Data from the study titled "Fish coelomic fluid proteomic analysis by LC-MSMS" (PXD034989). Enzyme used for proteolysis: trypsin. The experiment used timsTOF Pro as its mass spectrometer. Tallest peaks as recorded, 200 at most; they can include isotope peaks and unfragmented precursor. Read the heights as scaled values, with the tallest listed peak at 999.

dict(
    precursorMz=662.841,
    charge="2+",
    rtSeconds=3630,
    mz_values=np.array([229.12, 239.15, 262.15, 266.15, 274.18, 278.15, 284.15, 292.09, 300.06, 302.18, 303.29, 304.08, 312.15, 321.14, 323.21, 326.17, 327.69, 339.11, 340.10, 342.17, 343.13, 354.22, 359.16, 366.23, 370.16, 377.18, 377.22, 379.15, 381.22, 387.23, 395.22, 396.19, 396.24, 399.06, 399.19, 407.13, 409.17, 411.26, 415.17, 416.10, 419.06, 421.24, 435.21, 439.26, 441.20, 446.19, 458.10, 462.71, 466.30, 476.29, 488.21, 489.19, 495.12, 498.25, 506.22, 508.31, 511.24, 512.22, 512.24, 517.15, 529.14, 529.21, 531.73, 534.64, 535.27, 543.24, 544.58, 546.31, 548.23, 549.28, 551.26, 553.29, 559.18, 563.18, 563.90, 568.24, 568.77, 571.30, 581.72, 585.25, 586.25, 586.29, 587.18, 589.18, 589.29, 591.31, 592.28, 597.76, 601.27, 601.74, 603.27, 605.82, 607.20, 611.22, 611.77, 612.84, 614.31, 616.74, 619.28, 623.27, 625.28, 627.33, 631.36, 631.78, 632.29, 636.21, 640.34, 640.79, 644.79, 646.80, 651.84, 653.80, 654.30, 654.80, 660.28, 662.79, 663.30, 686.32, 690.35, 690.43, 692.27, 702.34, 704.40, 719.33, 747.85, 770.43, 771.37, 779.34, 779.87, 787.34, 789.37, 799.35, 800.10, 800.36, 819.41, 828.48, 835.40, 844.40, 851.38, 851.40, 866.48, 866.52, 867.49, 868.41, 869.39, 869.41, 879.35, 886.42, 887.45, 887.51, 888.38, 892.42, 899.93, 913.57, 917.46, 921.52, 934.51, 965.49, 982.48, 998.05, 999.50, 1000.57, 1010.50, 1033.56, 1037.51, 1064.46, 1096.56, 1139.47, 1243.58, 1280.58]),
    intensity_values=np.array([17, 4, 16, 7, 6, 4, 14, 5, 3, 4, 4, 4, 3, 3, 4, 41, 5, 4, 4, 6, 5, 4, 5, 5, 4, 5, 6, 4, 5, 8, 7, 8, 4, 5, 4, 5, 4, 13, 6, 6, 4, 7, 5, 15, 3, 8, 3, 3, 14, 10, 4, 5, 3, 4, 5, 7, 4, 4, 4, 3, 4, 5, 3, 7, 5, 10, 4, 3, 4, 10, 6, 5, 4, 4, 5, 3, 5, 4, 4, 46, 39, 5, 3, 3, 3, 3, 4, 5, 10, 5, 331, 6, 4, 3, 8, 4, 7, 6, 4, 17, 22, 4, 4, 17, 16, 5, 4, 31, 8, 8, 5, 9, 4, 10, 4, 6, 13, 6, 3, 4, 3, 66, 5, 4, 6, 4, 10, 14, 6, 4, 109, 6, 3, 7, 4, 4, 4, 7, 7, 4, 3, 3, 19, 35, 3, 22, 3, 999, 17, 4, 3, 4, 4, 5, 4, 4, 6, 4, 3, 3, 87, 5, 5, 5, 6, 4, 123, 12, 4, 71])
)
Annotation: 262.15 is y2 +SR, 377.18 is y3 +D, 506.22 is y4 +E, 603.27 is y5 +P, 702.34 is y6 +V, 789.37 is y7 +S, 886.42 is y8 +P, 999.50 is y9 +L, 1096.56 is y10 +P, 229.12 is b2 +DL, 326.17 is b3 +P, 439.26 is b4 +L, 359.16 is y3-H2O, 488.21 is y4-H2O, 489.19 is y4-NH3, 771.37 is y7-H2O, 868.41 is y8-H2O, 869.39 is y8-NH3, 435.21 is y8-NH3(2+), 982.48 is y9-NH3, 421.24 is b4-H2O, 704.40 is b7-H2O, 411.26 is a4, 395.22 is PLPS internal, 441.20 is VPED internal, 625.28 is PSVPED internal, 869.41 is y8-H2O iso1
Rank 1: DLPLPSVPEDSR (confidence 99%)
Modifications: none
Chemical formula: C57H93N15O21
Matched intensity: 67%
Cleavages seen: 9 of 11
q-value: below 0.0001
Order taken from the database: D1-L2, S11-R12